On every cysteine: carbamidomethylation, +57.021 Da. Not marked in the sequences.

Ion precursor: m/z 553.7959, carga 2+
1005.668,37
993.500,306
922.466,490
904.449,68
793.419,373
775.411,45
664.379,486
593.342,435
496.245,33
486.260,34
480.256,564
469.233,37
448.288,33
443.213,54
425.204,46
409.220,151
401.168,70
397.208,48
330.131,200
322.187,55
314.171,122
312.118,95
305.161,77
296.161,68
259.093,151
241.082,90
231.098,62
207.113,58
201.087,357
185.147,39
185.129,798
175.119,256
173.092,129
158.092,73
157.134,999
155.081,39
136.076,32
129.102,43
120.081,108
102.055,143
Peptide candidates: {"LAEQ(+0.98)AIASFR": "firm"}
PTMs: deamidation on Q4
Matched intensity: 95%
Bonds covered: 9 of 9
Protein match: DUF541 domain-containing protein (H16_A2977, Q0K7G8)
Protein positions: 153-162
Observed mass: 1105.577 Da
Residues the ladder does not order: none
Assignments:
175.12  y_1
322.19  y_2
409.22  y_3
480.26  y_4
593.34  y_5
664.38  y_6
793.42  y_7
922.47  y_8
993.50  y_9
185.13  b_2
314.17  b_3
443.21  b_4
158.09  y_1-NH3
305.16  y_2-NH3
775.41  y_7-H2O
904.45  y_8-H2O
296.16  b_3-H2O
425.20  b_4-H2O
496.25  b_5-H2O
157.13  a_2
173.09  internal AE-CO
201.09  internal AE
231.10  internal EQ(+0.98)-CO
241.08  internal EQ(+0.98)-H2O
259.09  internal EQ(+0.98)
312.12  internal AEQ(+0.98)-H2O
330.13  internal AEQ(+0.98)
401.17  internal AEQ(+0.98)A
102.06  Imm-E
120.08  Imm-F

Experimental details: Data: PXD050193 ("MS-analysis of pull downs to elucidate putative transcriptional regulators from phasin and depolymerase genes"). Taxonomy: Cupriavidus necator H16. The sample: strain: Re2058/pCB113 (derived from H16); material: promoter pull-down eluate from crude protein extract; medium: mineral salts medium with canola oil and urea; treatment: promoter DNA pull-down. Proteolysis was carried out with trypsin. Source instrument: Q Exactive HF. Peaks come from MaxQuant's processed lists, in which most multiply charged fragments are given as 1+.